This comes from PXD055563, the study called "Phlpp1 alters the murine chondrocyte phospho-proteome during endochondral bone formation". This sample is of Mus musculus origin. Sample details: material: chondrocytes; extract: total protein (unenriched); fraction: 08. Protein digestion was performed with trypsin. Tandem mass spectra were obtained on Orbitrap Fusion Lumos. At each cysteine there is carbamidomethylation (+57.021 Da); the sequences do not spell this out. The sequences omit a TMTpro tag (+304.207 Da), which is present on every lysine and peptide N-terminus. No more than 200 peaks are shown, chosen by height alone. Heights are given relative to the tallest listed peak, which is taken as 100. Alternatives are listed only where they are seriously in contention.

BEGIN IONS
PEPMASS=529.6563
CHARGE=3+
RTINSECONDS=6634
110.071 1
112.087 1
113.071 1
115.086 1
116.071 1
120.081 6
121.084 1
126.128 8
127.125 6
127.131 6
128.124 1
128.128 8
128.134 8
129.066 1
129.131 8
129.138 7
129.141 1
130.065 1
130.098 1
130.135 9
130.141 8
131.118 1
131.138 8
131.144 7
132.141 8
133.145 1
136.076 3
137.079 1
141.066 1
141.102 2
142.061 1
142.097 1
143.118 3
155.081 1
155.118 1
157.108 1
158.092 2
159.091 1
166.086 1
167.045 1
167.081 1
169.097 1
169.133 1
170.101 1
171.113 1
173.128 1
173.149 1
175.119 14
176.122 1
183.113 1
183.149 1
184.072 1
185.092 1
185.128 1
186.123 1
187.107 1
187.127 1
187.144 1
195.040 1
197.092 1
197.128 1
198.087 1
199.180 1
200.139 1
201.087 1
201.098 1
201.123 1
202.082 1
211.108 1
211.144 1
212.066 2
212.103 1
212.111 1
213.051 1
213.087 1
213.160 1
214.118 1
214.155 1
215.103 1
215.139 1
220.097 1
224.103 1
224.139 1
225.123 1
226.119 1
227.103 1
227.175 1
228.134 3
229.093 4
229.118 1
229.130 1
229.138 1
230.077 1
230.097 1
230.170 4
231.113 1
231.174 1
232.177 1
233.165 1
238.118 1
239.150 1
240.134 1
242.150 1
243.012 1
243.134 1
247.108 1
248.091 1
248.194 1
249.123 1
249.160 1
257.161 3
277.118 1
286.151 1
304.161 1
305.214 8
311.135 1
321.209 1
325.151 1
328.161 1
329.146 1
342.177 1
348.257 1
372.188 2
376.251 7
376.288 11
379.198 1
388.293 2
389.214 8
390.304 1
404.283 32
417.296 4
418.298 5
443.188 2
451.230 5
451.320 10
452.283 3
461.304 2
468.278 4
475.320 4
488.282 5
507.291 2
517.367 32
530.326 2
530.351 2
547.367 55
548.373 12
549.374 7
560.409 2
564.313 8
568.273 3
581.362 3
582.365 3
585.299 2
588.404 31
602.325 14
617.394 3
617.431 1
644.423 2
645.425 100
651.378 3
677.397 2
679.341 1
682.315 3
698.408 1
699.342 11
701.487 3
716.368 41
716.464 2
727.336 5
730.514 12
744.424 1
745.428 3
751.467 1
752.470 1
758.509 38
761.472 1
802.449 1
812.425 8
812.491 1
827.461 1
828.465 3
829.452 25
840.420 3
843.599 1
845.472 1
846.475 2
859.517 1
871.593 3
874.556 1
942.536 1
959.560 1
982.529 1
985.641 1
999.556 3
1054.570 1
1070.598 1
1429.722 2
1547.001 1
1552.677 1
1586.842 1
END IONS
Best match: VLAGILNNVDVR (prob. 0.99)
Mods: only the fixed ones | Molecular formula: C64[13C]7H124N18[15N]2O20 | Intensity explained: 68% | Cleavages seen: 10 of 11 | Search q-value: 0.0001 | Organism: Mus musculus | Observed mass: 1585.947 Da
Fragment assignments:
112.087 imm. R-NH3
126.128 reporter
127.125 reporter
127.131 reporter
128.124 reporter
128.128 reporter
128.134 reporter
129.066 int AG
129.131 reporter
129.138 reporter
129.141 reporter
130.135 reporter
130.141 reporter
131.138 reporter
131.144 reporter
132.141 reporter
133.145 reporter
143.118 int GI-CO
157.108 y1-H2O
158.092 y1-NH3
171.113 int GI
175.119 y1
176.122 y1 M+1
185.128 int LA
186.123 int NV-CO
187.107 int VD-CO
187.127 int NV-CO M+1
199.180 int IL-CO
200.139 int LN-CO
201.098 int NN-CO
214.118 int NV
215.103 int VD
227.175 int IL
228.134 int LN
229.093 int NN
242.150 int LAG
257.161 y2-NH3
305.214 cleaved tag
328.161 int NNV
329.146 int NVD
342.177 int LNN
372.188 y3-NH3
376.288 a1
389.214 y3
404.283 b1
443.188 int NNVD
488.282 y4
517.367 b2
560.409 a3
585.299 y5-NH3
588.404 b3
602.325 y5
617.431 a4
645.425 b4
699.342 y6-NH3
716.368 y6
730.514 a5
758.509 b5
812.425 y7-NH3
829.452 y7
843.599 a6
871.593 b6
942.536 y8
982.529 y9-NH3
985.641 b7
999.556 y9
1070.598 y10